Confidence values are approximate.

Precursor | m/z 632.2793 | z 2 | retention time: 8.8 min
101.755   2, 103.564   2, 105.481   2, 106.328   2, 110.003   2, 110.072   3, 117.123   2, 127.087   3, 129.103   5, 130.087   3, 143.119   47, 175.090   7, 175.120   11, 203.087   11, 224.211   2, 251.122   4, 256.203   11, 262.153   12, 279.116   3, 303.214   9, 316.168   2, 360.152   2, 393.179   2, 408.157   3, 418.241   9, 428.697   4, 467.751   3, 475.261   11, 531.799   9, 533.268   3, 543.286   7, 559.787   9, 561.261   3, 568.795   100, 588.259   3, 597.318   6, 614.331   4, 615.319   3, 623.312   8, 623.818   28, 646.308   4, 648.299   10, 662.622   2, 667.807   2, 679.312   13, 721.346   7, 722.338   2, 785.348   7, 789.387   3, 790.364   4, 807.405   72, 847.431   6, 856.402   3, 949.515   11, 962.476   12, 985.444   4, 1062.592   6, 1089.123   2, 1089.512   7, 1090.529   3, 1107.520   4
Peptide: MFEAHSSPDSR
Assignment confidence: 90%
PTMs: none
Molecular formula: C52H78N16O19S
Bond coverage: 7 of 10
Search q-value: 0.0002
Precursor neutral mass: 1262.544 Da
Order taken from the database: M1-F2, S7-D9
Fragment matches:
- y2, 262.153
- y1, 175.120
- y6, 648.299
- y7, 785.348
- a2, 251.122
- y9, 985.444
- y8++, 428.697
- y8, 856.402
- y5, 561.261
- b2, 279.116
- b3, 408.157
- immonium H, 110.072
- y7++, 393.179
- y3-NH3, 360.152

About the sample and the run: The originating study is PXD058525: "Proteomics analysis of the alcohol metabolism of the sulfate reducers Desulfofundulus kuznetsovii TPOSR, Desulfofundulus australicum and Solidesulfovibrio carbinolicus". Digested with trypsin. Peptides were fragmented with HCD and the spectra were recorded on Orbitrap Exploris 480.